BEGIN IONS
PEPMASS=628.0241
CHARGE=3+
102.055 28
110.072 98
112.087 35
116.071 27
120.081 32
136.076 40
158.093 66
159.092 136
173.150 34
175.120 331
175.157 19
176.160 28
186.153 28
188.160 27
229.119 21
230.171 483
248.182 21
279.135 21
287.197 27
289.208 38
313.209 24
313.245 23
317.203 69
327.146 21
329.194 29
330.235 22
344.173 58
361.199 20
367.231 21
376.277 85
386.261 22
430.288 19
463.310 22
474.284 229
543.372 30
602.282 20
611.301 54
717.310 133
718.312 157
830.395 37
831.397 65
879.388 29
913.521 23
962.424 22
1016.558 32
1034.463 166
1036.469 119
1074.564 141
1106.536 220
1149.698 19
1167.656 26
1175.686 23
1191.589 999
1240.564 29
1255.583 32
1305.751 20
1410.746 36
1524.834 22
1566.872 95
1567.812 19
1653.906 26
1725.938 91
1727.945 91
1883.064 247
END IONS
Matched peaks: 175.120 -> y1 +R, 1305.751 -> y10, 317.203 -> b1 +(tmt)-S, 1175.686 -> b7, 158.093 -> y1-NH3, 289.208 -> a1, 386.261 -> a2, 112.087 -> imm(R-NH3), 120.081 -> imm(F), 136.076 -> imm(Y), 230.171 -> cleaved tag
Candidates, best first:
1) (tmt)-SPYSGPK(tmt)FNSAIR: probable
Elemental formula: C80[13C]8H138N20[15N]2O23
Intensity explained: 22%
Order not shown by the fragments: P2-Y3, S4-K7, F8-I12

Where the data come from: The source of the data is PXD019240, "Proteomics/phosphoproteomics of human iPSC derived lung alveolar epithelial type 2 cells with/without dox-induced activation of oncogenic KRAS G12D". Species sampled: Homo sapiens. Experimental condition: strain: iPSC line with NKX2-1 GFP and SFTPC tdTomato reporters; material: iPSC-derived alveolar epithelial type 2 cells; genotype: doxycycline-inducible KRAS G12D in AAVS1; extract: whole proteome; tmt mix: doxycycline vs vehicle. Digestion enzyme: trypsin. Instrument: Q Exactive HF-X. These are deconvoluted peaks, so an ion of higher charge, the precursor included, can appear at its 1+ m/z.